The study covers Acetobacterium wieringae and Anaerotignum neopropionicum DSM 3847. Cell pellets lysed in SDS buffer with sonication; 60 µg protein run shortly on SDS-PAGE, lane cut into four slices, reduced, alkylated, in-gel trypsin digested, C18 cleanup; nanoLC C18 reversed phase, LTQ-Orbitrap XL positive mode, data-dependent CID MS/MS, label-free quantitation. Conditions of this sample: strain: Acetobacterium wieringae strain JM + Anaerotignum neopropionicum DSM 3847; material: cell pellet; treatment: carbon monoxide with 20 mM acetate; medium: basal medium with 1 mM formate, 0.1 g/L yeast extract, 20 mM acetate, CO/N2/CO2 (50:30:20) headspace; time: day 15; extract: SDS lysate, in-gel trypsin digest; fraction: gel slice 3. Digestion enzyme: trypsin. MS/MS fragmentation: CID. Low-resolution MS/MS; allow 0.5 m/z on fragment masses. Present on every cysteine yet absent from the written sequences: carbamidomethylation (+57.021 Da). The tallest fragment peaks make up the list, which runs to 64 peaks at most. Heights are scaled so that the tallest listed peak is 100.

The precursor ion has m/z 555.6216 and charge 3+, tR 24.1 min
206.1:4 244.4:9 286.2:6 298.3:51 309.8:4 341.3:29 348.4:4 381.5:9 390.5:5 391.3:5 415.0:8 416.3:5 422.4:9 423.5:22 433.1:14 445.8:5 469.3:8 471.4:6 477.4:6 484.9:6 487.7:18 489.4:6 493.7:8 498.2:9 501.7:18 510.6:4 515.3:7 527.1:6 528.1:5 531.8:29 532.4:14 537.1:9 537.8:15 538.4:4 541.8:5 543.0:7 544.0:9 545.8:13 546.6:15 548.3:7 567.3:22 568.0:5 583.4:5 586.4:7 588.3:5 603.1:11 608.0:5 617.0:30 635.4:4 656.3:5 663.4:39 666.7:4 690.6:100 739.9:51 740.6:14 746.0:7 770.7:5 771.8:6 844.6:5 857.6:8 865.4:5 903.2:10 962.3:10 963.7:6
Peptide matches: {"ADVFVAGDKVDASGVSK": "very strong, 99%"}
Molecular formula: C72H117N19O26
Explained intensity: 45%
Bonds covered: 10 of 16
From protein: Large ribosomal subunit protein uL3 (rplC, A0A136WCQ9)
Protein positions: 99-115
Organism: Anaerotignum neopropionicum
Order not fixed by the main ion series: A1-D2, G7-D8, A12-G14, V15-K17
Assignments:
| m/z | ion |
|---|---|
| 690.6 | y14(2+) |
| 739.9 | y15(2+) |
| 663.4 | y7 |
| 617.0 | y13(2+) |
| 531.8 | y11(2+) |
| 567.3 | y12(2+) |
| 501.7 | b10(2+) |
| 433.1 | b4 |
| 603.1 | b6 |
| 903.2 | b9 |
| 381.5 | y8(2+) |
| 415.0 | b4-H2O |
| 548.3 | y6 |
| 445.8 | y9(2+) |
| 666.7 | b14(2+) |